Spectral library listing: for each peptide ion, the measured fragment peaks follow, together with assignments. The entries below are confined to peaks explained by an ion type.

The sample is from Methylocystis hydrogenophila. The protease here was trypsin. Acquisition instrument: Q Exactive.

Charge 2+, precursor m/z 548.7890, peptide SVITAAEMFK
84.081 4 immonium K-NH3
86.097 100 immonium L/I
102.055 2 immonium E
120.081 24 immonium F
129.102 8 y1-H2O
130.086 4 y1-NH3
147.113 7 y1
159.113 89 a2
169.097 2 b2-H2O
173.093 2 internal-TA
185.165 9 internal-VI-CO
187.108 42 b2
187.144 11 internal-IT-CO
197.129 3 internal-IT-H2O
213.160 3 internal-VI
215.139 13 internal-IT
272.124 3 internal-AAE
294.182 10 y2
300.192 5 b3
332.127 3 internal-AEM
373.172 5 internal-TAAE
403.164 2 internal-AAEM
425.222 10 y3
554.262 5 y4
625.302 10 y5
696.339 25 y6
797.386 44 y7
892.459 2 y8-H2O
910.471 34 y8
Assignment confidence: secure, 99%

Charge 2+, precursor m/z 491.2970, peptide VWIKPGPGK
70.066 6 immonium P
72.081 71 immonium V
84.081 9 immonium K-NH3
86.097 20 immonium L/I
127.087 85 internal-PG-CO
129.102 19 y1-H2O
130.086 3 y1-NH3
147.113 8 y1
155.081 1 internal-PG
159.092 14 immonium W
204.134 4 y2
242.187 6 internal-IK
258.160 54 a2
272.175 12 internal-WI-CO
283.176 4 y3-H2O
286.155 68 b2
300.170 3 internal-WI
301.187 10 y3
309.156 2 internal-PGPG
358.209 7 y4
399.240 2 b3
433.251 12 y8-NH3++
441.763 42 y8++
455.261 100 y5
583.356 44 y6
696.440 91 y7
882.521 21 y8
Assignment confidence: secure, 99%

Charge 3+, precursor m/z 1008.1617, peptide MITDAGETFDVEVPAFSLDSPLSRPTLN
141.102 17 internal-PA-CO
169.097 42 internal-PA
201.124 7 internal-SL
215.139 7 internal-IT
217.137 24 a2
229.118 11 y2-NH3
245.132 9 b2
246.145 8 y2
288.117 8 internal-TDA
316.167 25 internal-PAF
344.145 8 internal-DVE
364.150 8 internal-TFD
403.197 20 internal-PAFS
444.245 20 y4
449.261 13 y8++
463.221 8 internal-TFDV
532.248 12 b5
600.348 17 y5
631.309 32 internal-PAFSLD
687.379 41 y6
800.467 9 y7
801.339 10 b8-H2O
807.925 21 y15++
819.349 12 b8
880.489 17 y8-NH3
897.515 100 y8
948.417 12 b9-H2O
967.530 17 y9-NH3
984.547 73 y9
1063.442 8 b10-H2O
1082.534 16 y10-NH3
1099.574 83 y10
1162.515 8 b11-H2O
1180.517 12 b11
1212.663 24 y11
1282.675 10 y12-NH3
1291.536 10 b12-H2O
1299.690 36 y12
1309.546 20 b12
1390.622 9 b13-H2O
1408.640 16 b13
1446.764 16 y13
1596.833 8 y15-H2O
1597.830 16 y15-NH3
1614.850 66 y15
Assignment confidence: secure, 99%

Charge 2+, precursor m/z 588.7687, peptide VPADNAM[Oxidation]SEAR
141.102 9 internal-PA-CO
169.097 14 internal-PA
169.134 14 a2
175.118 4 y1
197.129 13 b2
246.156 13 y2
268.166 3 b3
284.124 9 internal-PAD
375.199 2 y3
383.193 3 b4
398.170 2 internal-PADN
462.231 7 y4
469.205 2 internal-PADNA
507.236 27 y10-CH4SO++
530.229 5 y10-H2O++
530.724 7 y10-NH3++
539.235 100 y10++
545.268 4 y5-CH4SO
556.772 9 precursor-CH4SO++
580.259 2 precursor-NH3++
609.266 7 y5
616.302 3 y6-CH4SO
680.305 5 y6
730.347 5 y7-CH4SO
794.348 9 y7
845.376 6 y8-CH4SO
909.373 19 y8
916.410 13 y9-CH4SO
963.386 1 y9-NH3
980.410 24 y9
1013.459 5 y10-CH4SO
1077.462 7 y10
Assignment confidence: secure, 99%

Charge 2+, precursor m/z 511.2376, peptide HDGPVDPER
110.072 100 immonium H
175.119 21 y1
225.098 3 a2
227.103 2 internal-PE
235.083 5 b2-H2O
253.093 71 b2
292.104 7 b3-H2O
310.114 6 b3
369.177 3 internal-DGPV
383.204 2 y3-H2O
384.189 4 y3-NH3
401.214 97 y3
502.232 13 precursor-H2O++
506.235 3 b5
516.242 2 y4
603.252 6 b6-H2O
621.262 32 b6
712.364 9 y6
769.383 51 y7
847.360 2 b8
866.394 1 y8-H2O
884.411 31 y8
Assignment confidence: secure, 99%

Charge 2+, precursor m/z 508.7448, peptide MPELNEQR
84.045 2 immonium E-H2O
86.097 27 immonium L/I
101.071 3 immonium Q
102.055 6 immonium E
104.053 69 immonium M
175.119 16 y1
199.108 13 internal-PE-CO
201.106 9 a2
227.103 24 internal-PE
229.101 6 b2
303.178 15 y2
340.187 4 internal-PEL
358.142 12 b3
432.219 4 y3
434.220 5 y7-H2O++
434.715 9 y7-NH3++
443.225 100 y7++
454.228 3 internal-PELN
500.229 2 precursor-NH3++
546.263 22 y4
659.347 41 y5
770.378 4 y6-H2O
771.369 3 y6-NH3
788.390 46 y6
885.442 48 y7
Assignment confidence: secure, 99%